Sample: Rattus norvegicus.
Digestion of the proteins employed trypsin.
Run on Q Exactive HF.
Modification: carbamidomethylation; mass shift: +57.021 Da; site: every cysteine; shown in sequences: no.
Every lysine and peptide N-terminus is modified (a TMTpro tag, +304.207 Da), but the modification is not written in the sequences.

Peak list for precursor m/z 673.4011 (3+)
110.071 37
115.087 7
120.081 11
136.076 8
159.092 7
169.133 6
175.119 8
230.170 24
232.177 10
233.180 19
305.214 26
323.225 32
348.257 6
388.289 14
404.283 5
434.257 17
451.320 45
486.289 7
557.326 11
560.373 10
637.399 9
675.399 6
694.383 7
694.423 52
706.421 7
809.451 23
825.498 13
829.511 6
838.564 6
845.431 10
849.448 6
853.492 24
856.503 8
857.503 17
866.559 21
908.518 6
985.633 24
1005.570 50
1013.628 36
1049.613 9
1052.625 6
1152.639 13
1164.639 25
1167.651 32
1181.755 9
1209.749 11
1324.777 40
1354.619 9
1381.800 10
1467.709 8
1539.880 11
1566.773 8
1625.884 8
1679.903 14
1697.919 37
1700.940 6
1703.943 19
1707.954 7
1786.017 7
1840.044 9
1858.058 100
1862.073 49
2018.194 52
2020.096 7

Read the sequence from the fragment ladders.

Precursor at m/z 673.4011 and 3+, hence neutral mass 2017.181 Da.

y series, read from the C-terminus, starting from water plus a proton (19.018):
y1 451.320: +432.302 = K(+304.21)
y2 637.399: +186.079 = W
y3 694.423: +57.024 = G
y4 809.451: +115.028 = perhaps D
y5 908.518: +99.067 = V
y6 1005.570: +97.052 = P
y7 1152.639: +147.069 = F
MH+ minus the last y ion: 865.55 = tentatively E + K(+304.21), after taking off the terminal +304.21, order unknown

b ladder, starting at 1.007 for a proton, read from the N-terminus:
b1 434.257: +433.250 = E with the terminal +304.21
b2 866.559: +432.302 = K(+304.21)
b3 1013.628: +147.069 = F
b5 1209.749: +196.121 = tentatively P + V, order unknown
b6 1324.777: +115.028 = perhaps D
b7 1381.800: +57.023 = G
Taking water and the last b ion from MH+ leaves 618.38 = tentatively K(+304.21) + W, order unknown

From these steps alone: EKFPV<115.028>GWK.

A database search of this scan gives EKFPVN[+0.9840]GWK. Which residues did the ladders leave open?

The gap of 115.028 is N[+0.9840], calculated 115.027.
Total: 2017.182 Da calculated, 2017.181 Da from the precursor.

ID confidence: confident
Peak labels: {"y(1)": 451.320, "y(2)": 637.399, "y(3)": 694.423, "y(4)": 809.451, "y(5)": 908.518, "y(6)": 1005.570, "y(7)": 1152.639, "b(1)": 434.257, "b(2)": 866.559, "b(3)": 1013.628, "b(5)": 1209.749, "b(6)": 1324.777, "b(7)": 1381.800, "a(2)": 838.564, "a(3)": 985.633, "a(5)": 1181.755, "parent": 2018.194, "imm F": 120.081, "imm W": 159.092, "whole tag": 305.214}